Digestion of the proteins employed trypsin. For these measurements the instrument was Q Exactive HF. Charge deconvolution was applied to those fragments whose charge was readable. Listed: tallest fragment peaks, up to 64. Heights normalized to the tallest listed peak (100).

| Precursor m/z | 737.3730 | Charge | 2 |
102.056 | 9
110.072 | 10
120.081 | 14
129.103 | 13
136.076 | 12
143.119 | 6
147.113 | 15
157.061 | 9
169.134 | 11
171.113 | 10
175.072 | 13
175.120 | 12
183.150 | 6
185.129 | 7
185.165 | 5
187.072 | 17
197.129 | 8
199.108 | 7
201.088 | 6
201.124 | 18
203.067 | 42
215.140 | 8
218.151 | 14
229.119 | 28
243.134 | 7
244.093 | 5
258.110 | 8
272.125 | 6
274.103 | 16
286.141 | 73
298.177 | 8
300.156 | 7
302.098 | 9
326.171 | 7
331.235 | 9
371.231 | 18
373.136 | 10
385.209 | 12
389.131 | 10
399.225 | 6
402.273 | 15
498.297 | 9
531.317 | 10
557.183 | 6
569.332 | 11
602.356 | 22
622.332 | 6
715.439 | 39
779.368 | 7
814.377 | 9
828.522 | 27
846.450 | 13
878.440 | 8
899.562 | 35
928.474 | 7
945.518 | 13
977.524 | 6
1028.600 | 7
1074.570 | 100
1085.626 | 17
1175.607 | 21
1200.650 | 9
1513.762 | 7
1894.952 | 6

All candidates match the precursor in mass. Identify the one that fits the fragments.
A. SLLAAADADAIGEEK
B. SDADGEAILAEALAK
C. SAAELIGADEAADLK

Final answer: B, SDADGEAILAEALAK. Matches among the b and y ions: 2 for A, 15 for B and 1 for C.

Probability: 99%
Fragment ions: 203.067 b2; 715.439 y7; 899.562 y9; 828.522 y8; 602.356 y6; 201.124 y2-NH3; 1085.626 y11; 274.103 b3; 402.273 y4; 147.113 y1; 218.151 y2; 175.072 a2; 129.103 y1-H2O; 385.209 internal LAEA; 373.136 internal ADGE; 389.131 b4; 531.317 y5; 302.098 internal DAD; 331.235 y3; 1200.650 y12; 102.056 imm(E); 258.110 internal GEA; 1028.600 y10; 272.125 internal AEA; 557.183 b6-H2O; 244.093 internal ADG